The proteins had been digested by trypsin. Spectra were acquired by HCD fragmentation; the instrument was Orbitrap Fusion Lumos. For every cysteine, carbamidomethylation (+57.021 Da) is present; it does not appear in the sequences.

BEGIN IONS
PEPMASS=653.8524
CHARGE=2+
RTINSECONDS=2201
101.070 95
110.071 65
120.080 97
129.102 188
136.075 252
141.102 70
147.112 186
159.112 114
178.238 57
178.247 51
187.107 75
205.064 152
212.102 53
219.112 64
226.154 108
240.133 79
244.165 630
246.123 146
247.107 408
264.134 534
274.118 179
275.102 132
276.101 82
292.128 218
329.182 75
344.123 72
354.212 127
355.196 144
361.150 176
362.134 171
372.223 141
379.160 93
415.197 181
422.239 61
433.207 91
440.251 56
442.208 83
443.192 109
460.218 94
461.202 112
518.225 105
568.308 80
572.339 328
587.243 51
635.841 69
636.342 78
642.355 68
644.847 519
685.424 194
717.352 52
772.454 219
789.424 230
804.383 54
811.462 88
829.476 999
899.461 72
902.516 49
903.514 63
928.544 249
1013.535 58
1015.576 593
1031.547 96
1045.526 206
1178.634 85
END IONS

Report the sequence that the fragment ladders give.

Neutral mass 1305.690 Da (precursor m/z 653.8524, 2+).

For the y series, read from the C-terminus and start from water plus a proton (19.018):
y1 147.112: +128.094 = K
y2 244.165: +97.053 = P
y3 372.223: +128.058 = Q
y5 572.339: +200.116 = possibly L/I + S, or T + V (order not shown)
y6 685.424: +113.085 = L/I
y7 772.454: +87.030 = S
y8 829.476: +57.022 = G
y9 928.544: +99.068 = V
y10 1015.576: +87.032 = S
y11 1178.634: +163.058 = Y
End of the y ladder to MH+: 128.06 = Q

b series read N-terminus first; origin at a proton (1.007):
b2 292.128: +291.121 = possibly Q + Y (order not shown)
b3 379.160: +87.032 = S

So far the sequence reads QYSVGSL(200.116 Da)QPK, with masses in place of the unread parts. Any L could be I.

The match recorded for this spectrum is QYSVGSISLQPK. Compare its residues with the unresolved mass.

200.116: SL, 200.116 by calculation
Its calculated mass is 1305.693 Da, and the precursor gives 1305.690.

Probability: 0.99
Fragment matches: 829.476 = y8; 244.165 = y2; 1015.576 = y10; 264.134 = a2; 644.847 = p-18(2+); 572.339 = y5; 136.075 = Imm-Y; 928.544 = y9; 772.454 = y7; 292.128 = b2; 1045.526 = b10-18; 685.424 = y6; 129.102 = y1-18; 147.112 = y1; 274.118 = b2-18; 361.150 = b3-18; 362.134 = b3-17; 355.196 = y3-17; 372.223 = y3; 275.102 = b2-17; 354.212 = y3-18; 159.112 = int SV-28; 461.202 = b4-17; 226.154 = y2-18; 518.225 = b5-17; 101.070 = a1; 460.218 = b4-18; 379.160 = b3; 811.462 = y8-18; 1178.634 = y11; 187.107 = int SV; 329.182 = int SLQ; 804.383 = b8-18; 717.352 = b7-18